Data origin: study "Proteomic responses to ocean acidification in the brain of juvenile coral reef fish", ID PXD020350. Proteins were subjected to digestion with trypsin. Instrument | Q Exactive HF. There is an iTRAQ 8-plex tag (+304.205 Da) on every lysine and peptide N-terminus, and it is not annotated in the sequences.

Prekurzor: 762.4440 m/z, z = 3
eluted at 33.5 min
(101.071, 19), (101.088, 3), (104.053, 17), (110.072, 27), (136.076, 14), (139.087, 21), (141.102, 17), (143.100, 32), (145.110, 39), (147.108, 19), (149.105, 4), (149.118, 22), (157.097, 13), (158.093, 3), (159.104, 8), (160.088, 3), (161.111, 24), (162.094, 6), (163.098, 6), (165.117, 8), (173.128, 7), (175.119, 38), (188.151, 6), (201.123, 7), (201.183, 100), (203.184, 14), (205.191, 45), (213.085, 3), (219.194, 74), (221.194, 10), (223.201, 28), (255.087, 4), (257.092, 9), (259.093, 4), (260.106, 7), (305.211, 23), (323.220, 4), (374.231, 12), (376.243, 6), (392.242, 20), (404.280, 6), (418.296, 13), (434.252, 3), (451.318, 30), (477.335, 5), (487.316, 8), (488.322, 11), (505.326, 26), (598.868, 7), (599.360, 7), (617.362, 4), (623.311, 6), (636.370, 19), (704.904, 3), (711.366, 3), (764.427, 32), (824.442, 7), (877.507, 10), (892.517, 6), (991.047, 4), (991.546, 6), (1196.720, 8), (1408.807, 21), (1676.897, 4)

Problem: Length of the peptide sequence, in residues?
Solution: It contains 14 residues.

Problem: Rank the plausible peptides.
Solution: SLMQLPDFKESILR
Chance of being right: 99%

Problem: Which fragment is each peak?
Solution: 175.119: y1 | 764.427: b4 | 505.326: b2 | 305.211: tag ion | 1408.807: y9 | 392.242: b1 | 101.071: immonium Q | 636.370: b3 | 104.053: immonium M | 488.322: y4 | 877.507: b5 | 1196.720: y7 | 487.316: b2-H2O | 599.360: y5-H2O | 824.442: internal DFKE | 598.868: y7²⁺ | 991.546: b12-NH3²⁺ isotope | 477.335: a2 | 991.047: b12-NH3²⁺ | 617.362: y5 | 158.093: y1-NH3 | 704.904: y9²⁺

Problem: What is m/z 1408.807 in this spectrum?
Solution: You are looking at y9 at m/z 1408.807, which corresponds to the last 9 residues (PDFKESILR), charge 1+.

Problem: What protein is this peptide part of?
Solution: Fatty acid synthase (A0A3Q1FJW2), residues 509 to 522.

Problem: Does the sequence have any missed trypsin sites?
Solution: 1 missed, following K9.